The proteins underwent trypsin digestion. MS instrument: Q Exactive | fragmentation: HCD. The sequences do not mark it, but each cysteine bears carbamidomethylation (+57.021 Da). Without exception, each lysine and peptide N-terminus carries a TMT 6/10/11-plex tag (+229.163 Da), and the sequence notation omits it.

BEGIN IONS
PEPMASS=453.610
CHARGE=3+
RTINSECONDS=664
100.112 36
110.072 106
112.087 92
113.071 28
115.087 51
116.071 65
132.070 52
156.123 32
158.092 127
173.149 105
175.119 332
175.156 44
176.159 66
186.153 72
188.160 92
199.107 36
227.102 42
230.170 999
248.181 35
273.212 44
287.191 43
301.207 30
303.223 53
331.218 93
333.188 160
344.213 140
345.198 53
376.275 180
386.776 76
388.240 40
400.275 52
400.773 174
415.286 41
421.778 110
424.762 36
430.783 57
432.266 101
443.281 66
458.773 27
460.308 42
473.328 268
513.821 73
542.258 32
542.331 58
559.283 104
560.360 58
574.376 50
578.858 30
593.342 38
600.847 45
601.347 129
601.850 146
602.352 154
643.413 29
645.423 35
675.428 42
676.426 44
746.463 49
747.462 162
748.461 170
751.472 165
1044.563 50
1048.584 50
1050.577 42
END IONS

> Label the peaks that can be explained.
175.12 is y1 | 333.19 is y3 | 559.28 is y5 | 458.77 is y6(2+) | 344.21 is b1 | 443.28 is b2 | 400.77 is b3(2+) | 513.82 is b5(2+) | 542.33 is b6(2+) | 158.09 is y1-17 | 542.26 is y5-17 | 415.29 is a2 | 112.09 is imm. R-17 | 230.17 is intact tag

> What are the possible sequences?
NVKPEGTR
ID confidence: firm, 99%
Alternatives: none close

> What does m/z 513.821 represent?
m/z 513.821: b5(2+), the first 5 residues (NVKPE), charge 2+.

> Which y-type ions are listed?
y1, y3, y5 and y6.